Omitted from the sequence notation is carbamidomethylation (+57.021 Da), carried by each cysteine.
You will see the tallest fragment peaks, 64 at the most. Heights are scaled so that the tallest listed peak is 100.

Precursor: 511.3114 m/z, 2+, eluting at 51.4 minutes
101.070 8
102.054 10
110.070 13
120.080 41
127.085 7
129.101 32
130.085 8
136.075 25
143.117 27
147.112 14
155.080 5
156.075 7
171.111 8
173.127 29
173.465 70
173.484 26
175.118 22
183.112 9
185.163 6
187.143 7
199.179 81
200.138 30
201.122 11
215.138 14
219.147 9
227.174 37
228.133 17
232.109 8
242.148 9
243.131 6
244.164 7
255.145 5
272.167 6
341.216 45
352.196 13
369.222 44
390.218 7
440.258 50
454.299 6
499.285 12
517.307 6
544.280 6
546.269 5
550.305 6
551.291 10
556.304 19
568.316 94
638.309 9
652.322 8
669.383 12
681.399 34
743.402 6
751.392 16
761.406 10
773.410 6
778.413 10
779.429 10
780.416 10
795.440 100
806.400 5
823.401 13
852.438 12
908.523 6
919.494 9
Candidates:
#1 LLNIQAPPR: secure, 99%
Modified residues: none; Monoisotopic mass: 1020.6080 Da; Precursor mass error: +0.2 ppm; Intensity explained: 52%; Bond coverage: 8 of 8; Taxon: Labeo rohita; Measured neutral mass: 1020.608 Da; Residues the ladder does not order: none
Peak annotations:
- immonium Q, 101.070
- y_1, 175.118
- a_2, 199.179
- int LN-CO, 200.138
- b_2, 227.174
- int LN, 228.133
- int IQ, 242.148
- y_2-NH3, 255.145
- y_2, 272.167
- b_3, 341.216
- y_3-NH3, 352.196
- y_3, 369.222
- y_4, 440.258
- b_4, 454.299
- y_5-NH3, 551.291
- y_5, 568.316
- y_6, 681.399
- y_7-NH3, 778.413
- y_7, 795.440
- y_8, 908.523

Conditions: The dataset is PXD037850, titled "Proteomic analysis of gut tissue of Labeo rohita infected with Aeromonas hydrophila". Taxon: Labeo rohita. Sample conditions: material: intestine tissue; treatment: vehicle (PBS injection); time: 48 hours post infection. Protease: trypsin. Mass spectrometer Orbitrap Fusion, fragmentation HCD.